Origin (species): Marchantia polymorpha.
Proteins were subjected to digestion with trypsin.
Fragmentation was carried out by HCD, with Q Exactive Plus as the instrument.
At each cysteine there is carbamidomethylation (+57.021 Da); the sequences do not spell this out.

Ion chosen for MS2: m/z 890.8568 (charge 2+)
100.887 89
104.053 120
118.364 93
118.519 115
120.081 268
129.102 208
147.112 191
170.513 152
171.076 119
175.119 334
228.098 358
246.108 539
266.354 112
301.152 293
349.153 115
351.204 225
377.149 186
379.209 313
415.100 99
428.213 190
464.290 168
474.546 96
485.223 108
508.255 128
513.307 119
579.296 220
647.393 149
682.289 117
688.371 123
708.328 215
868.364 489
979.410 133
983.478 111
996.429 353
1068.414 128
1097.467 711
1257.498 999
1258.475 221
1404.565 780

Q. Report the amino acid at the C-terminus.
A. R, arginine.

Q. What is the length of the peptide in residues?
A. Residues: 15.

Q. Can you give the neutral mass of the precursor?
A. With 1.00728 as the proton mass, (m/z − 1.00728) × 2 = 1779.699 Da.

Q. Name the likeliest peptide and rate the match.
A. STGMFCTQCEAEGFR (prob. 99%)

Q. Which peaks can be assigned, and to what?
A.
y10+: 1257.498
y11+: 1404.565
y9+: 1097.467
b3+: 246.108
y7+: 868.364
b3-H2O+: 228.098
y8+: 996.429
y1+: 175.119
y3+: 379.209
immonium F: 120.081
y6+: 708.328
b4+: 377.149
y4+: 508.255
immonium M: 104.053
b2-H2O+: 171.076
a4+: 349.153

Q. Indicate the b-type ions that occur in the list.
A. b3 and b4.